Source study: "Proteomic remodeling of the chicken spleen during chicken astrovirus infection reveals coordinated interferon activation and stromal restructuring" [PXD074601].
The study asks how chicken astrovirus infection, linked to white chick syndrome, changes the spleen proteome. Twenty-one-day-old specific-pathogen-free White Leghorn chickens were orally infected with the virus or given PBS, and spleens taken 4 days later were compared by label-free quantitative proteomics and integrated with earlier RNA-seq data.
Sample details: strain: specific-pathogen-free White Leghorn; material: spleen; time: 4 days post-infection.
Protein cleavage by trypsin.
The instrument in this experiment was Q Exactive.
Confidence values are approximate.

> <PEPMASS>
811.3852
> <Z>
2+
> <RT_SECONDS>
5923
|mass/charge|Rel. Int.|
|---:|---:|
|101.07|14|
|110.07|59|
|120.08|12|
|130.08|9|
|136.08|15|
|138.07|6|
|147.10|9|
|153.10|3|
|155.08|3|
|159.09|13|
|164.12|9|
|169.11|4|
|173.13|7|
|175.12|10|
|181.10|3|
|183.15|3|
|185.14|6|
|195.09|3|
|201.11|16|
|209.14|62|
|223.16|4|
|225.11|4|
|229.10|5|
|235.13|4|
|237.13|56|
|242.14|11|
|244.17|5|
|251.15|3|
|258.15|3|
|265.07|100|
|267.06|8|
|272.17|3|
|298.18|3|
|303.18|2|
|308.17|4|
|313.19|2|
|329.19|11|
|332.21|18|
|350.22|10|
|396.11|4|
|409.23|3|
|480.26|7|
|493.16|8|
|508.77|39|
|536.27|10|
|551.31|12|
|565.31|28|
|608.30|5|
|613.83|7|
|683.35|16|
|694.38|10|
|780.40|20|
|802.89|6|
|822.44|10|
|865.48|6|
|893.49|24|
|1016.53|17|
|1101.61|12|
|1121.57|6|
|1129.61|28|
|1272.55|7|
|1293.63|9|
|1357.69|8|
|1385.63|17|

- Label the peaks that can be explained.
  y2: 265.07
y3: 396.11
y4: 493.16
y12: 1272.55
y13: 1385.63
b2: 237.13
b3: 350.22
b8: 822.44
b9 2+: 480.26
b10: 1016.53
b10 2+: 508.77
b11: 1129.61
b11 2+: 565.31
b12 2+: 613.83
b13: 1357.69
b3-H2O: 332.21
a2: 209.14
a11: 1101.61
int(HG): 195.09
int(PM): 229.10
int(TGV): 258.15
int(HGI): 308.17
Q immonium: 101.07
H immonium: 110.07

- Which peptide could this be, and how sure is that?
  HVISTGVQHGIPMPC[Methylthio], 99%

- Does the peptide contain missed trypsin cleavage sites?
  No, none.

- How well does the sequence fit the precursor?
  A theoretical m/z of 811.3860 puts the error at -1.0 ppm.

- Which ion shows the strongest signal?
  m/z 265.07 is assigned as y2, that is, the last 2 residues (PC), charge 1+.

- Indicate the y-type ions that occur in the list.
  y2, y3, y4, y12 and y13.